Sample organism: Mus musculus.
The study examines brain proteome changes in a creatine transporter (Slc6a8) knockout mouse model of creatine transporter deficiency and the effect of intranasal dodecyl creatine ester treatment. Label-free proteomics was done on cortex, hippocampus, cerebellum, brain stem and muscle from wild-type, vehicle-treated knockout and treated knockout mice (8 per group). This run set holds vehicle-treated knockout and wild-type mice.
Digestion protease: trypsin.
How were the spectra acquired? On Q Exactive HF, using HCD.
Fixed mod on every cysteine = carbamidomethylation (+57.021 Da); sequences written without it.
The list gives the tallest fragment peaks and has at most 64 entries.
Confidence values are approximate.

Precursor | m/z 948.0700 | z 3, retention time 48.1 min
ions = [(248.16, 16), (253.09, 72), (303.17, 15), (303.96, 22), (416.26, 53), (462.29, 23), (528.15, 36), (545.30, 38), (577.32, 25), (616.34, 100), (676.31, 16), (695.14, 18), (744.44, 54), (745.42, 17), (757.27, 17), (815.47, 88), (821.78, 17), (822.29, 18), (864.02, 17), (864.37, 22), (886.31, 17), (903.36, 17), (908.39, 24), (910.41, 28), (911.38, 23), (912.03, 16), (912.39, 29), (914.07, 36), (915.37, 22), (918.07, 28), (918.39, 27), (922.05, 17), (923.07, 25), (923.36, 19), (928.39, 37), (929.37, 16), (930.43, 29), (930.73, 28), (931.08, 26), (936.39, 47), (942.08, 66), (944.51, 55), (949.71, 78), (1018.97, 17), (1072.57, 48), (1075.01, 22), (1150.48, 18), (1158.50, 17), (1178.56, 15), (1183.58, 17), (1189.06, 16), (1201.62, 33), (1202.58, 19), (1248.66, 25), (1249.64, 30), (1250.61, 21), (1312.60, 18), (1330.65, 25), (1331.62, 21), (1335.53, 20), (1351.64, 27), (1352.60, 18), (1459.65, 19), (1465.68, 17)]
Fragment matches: y2 at 303.17 | y3 at 416.26 | y4 at 545.30 | y5 at 616.34 | y6 at 744.44 | y7 at 815.47 | y8 at 944.51 | y9 at 1072.57 | y10 at 1201.62 | y11 at 1330.65 | b2 at 253.09 | b4 at 528.15 | b7 at 910.41 | b9-NH3 at 1150.48 | precursor-H2O+++ at 942.08
Match: HDCDLLREQYEEEQEAKAELQR and an iron(III) ion in place of three protons (+52.911 Da), position not fixed by the fragments
Estimated confidence: 90%
Also possible: none close